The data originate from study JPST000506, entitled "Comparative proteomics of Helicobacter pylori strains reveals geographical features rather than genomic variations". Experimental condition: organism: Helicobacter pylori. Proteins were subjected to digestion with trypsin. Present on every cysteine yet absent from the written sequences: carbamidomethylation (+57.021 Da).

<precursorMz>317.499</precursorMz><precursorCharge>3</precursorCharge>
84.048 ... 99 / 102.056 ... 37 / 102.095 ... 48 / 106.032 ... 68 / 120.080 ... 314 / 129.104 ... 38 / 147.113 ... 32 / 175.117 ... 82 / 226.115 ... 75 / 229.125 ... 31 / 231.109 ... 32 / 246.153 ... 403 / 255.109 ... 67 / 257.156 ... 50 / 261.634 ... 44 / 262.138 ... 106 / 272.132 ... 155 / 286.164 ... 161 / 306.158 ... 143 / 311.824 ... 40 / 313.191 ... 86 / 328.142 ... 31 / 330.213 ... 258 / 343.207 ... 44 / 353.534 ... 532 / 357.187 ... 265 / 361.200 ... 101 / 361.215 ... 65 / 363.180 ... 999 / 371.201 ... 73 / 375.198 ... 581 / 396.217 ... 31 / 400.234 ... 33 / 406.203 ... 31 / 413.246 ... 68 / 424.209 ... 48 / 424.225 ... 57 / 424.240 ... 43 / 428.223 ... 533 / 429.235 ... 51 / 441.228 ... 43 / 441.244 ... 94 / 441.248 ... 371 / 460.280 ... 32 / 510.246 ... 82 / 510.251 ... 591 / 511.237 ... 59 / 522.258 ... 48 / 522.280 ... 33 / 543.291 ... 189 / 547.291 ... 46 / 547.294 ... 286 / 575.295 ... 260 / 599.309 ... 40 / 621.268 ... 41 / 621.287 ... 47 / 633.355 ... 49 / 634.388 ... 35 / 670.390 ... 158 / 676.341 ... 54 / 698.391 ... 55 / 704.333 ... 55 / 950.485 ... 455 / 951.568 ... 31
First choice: DRVGFEAR at M+1
Match confidence: highly likely, 90%
Not ruled out: KSPQFGMR [less likely, 10%]
More than one peptide fits the precursor and some of the fragments.
Mods: none
Chemical formula: C40H64N14O13
Share of listed intensity explained: 39%
Cleavages seen: 6 of 7
Measured neutral mass: 949.475 Da (M+1 peak)
Order not fixed by the main ion series: D1-R2
Fragment matches, assuming the first: Imm-E = 102.056 | Imm-F = 120.080 | y1 = 175.117 | y2-NH3 = 229.125 | y2 = 246.153 | b2-NH3 = 255.109 | y4 2+ = 261.634 | y4 2+ M+1 = 262.138 | b2 = 272.132 | internal RVG = 313.191 | a3 = 343.207 | y3-H2O = 357.187 | b3 = 371.201 | y3 = 375.198 | b4 = 428.223 | y4 = 522.258 | a5 = 547.294 | b5 = 575.295 | a6 = 676.341 | b6 = 704.333